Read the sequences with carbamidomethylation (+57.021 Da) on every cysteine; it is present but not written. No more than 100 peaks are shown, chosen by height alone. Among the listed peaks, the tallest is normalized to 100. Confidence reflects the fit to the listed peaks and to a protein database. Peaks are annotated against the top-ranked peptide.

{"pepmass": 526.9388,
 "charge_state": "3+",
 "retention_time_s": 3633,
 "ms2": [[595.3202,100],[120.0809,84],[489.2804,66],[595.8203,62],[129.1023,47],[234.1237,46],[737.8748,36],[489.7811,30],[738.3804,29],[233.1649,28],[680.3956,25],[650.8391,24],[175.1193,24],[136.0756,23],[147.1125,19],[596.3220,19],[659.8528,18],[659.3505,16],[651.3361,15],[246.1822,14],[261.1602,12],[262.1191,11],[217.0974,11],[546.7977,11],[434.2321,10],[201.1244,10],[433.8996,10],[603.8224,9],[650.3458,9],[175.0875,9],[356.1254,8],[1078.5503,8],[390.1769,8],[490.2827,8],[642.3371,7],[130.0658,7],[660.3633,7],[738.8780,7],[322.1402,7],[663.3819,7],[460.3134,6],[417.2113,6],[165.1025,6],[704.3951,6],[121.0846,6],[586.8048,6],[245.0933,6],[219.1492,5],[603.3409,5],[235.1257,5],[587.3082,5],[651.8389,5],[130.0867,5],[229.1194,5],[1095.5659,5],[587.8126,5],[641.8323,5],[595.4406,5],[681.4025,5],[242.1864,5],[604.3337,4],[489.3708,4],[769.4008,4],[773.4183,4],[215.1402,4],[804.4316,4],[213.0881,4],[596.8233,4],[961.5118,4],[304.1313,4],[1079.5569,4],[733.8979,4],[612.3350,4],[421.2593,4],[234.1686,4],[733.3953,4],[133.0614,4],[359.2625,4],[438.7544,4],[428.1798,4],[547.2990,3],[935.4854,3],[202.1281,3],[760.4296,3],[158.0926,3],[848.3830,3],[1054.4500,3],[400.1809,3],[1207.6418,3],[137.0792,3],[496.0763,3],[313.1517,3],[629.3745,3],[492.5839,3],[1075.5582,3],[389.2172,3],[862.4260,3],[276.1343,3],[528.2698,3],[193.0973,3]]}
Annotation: y(1) +R 175.12, y(3) +VF 421.26, y(5) +LE 663.38, y(7)^2+ +GR 438.75, y(8)^2+ +T 489.28, y(9)^2+ +D 546.80, y(10)^2+ +P 595.32, y(11)^2+ +Q 659.35, b(2) +NF 262.12, b(3) +Q 390.18, y(1)-NH3 158.09, y(9)-NH3 1075.56, y(10)-NH3^2+ 586.80, y(11)-H2O^2+ 650.35, y(11)-NH3^2+ 650.84, b(2)-NH3 245.09, a(2) 234.12, internal EV-CO 201.12, internal PD 213.09, internal EV 229.12, internal FQ 276.13, immonium F 120.08, immonium F 13C 121.08, internal EV-CO 13C 202.13, a(2) 13C 235.13, y(8)^2+ 13C 489.78, y(8)^2+ 13C2 490.28, y(9)^2+ 13C 547.30, y(10)-NH3^2+ 13C 587.31, y(10)-NH3^2+ 13C2 587.81, y(10)^2+ 13C 595.82, y(10)^2+ 13C2 596.32, y(10)^2+ 13C3 596.82, y(11)-NH3^2+ 13C 651.34, y(11)-NH3^2+ 13C2 651.84, y(11)^2+ 13C 659.85
Top hit: NFQPDTGRLEVFR (confidence 0.99)
Mods: none
Molecular formula: C70H107N21O21
Monoisotopic mass: 1577.7950 Da
Share of listed intensity explained: 56%
Bonds covered: 8 of 12
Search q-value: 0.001

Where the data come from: The enzyme used for digestion was trypsin. Spectra from Q Exactive HF.